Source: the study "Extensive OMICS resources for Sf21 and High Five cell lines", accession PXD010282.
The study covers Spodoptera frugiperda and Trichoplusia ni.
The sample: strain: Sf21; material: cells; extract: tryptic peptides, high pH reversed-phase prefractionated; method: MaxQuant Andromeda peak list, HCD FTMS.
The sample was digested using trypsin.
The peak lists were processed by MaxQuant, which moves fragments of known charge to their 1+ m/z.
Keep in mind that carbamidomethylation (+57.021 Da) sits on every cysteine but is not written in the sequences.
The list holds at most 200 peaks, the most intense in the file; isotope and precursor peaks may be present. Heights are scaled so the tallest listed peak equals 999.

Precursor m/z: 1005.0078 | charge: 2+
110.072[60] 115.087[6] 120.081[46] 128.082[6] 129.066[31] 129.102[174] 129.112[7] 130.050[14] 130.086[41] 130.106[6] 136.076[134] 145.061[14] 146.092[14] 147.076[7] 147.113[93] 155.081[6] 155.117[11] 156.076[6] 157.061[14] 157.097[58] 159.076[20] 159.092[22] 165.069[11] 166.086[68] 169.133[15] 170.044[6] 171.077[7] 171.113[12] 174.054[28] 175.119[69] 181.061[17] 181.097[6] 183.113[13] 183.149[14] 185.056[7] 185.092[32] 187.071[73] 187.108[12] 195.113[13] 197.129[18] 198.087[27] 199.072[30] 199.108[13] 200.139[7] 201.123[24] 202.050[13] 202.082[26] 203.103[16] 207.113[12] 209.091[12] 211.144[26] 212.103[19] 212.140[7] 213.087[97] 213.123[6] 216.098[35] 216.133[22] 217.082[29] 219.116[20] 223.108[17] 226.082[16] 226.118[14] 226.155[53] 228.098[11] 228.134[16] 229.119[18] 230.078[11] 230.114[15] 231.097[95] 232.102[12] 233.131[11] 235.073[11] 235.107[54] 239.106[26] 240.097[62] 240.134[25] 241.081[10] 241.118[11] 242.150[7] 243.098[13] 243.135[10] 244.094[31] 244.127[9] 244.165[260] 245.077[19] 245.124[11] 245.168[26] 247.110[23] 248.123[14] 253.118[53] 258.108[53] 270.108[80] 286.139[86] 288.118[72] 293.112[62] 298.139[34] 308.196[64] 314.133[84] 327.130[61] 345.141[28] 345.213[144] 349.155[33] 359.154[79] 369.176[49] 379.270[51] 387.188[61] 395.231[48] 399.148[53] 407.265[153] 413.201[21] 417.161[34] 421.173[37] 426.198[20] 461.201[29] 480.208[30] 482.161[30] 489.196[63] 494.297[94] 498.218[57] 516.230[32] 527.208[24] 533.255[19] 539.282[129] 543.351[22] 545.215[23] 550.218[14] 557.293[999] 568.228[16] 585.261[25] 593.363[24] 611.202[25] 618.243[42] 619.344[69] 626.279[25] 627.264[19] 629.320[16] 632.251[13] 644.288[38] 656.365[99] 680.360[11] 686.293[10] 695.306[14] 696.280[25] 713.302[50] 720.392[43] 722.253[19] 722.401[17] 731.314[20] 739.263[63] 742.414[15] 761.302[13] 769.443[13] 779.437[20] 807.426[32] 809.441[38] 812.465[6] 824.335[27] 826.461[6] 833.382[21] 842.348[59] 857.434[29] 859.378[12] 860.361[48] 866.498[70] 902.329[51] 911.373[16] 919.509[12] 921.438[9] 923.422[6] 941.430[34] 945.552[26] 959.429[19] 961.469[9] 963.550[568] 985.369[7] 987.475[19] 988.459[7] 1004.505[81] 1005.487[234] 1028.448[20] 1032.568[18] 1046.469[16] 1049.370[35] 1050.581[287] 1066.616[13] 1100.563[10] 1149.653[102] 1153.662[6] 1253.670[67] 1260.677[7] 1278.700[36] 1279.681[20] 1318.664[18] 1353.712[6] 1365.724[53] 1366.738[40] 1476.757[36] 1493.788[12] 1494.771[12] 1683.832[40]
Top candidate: VGETEQSEVSPPLVPDTPK
Confidence: very high
Calculated mass: 2008.0001 Da | Error: +0.5 ppm | Cleavages seen: 16 of 18 | Protein: F-actin monooxygenase (LOC118265761, A0A9R0CZD5) | Organism: Spodoptera frugiperda
Assigned peaks:
  129.102 a2
  130.086 y1-NH3
  147.113 y1
  157.097 b2
  159.076 GE-CO internal
  169.133 VP-CO internal
  171.113 TP-CO internal
  181.097 TP-H2O internal
  183.149 PL-CO internal
  185.092 SP internal
  187.071 GE internal
  187.108 VS internal
  195.113 PP internal
  197.129 VP internal
  198.087 QS-H2O internal
  199.072 SE-H2O internal
  199.108 TP internal
  201.123 EV-CO internal
  203.103 ET-CO internal
  211.144 PL internal
  213.087 PD internal
  216.098 QS internal
  217.082 SE internal
  226.155 y2-H2O
  229.119 EV internal
  230.114 EQ-CO internal
  231.097 ET internal
  232.102 ET internal iso1
  240.097 EQ-H2O internal
  244.165 y2
  245.168 y2 iso1
  258.108 EQ internal
  270.108 GET-H2O internal
  286.139 b3
  288.118 GET internal
  308.196 PPL internal
  314.133 PDT internal
  327.130 EQS-H2O internal
  345.141 EQS internal
  345.213 y3
  359.154 TEQ internal
  369.176 b4-H2O
  387.188 b4
  395.231 SPPL internal
  407.265 PPLV internal
  413.201 EVSP internal
  417.161 GETE internal
  498.218 b5-H2O
  516.230 b5
  539.282 y5-H2O
  557.293 y5
  619.344 PPLVPD internal
  626.279 b6-H2O
  627.264 b6-NH3
  644.288 b6
  656.365 y6
  713.302 b7-H2O
  731.314 b7
  769.443 y7
  842.348 b8-H2O
  860.361 b8
  866.498 y8
  959.429 b9
  963.550 y9
  1028.448 b10-H2O
  1032.568 y10-H2O
  1046.469 b10
  1050.581 y10
  1149.653 y11
  1260.677 y12-H2O
  1278.700 y12
  1365.724 y13
  1366.738 y13 iso1
  1476.757 y14-NH3
  1493.788 y14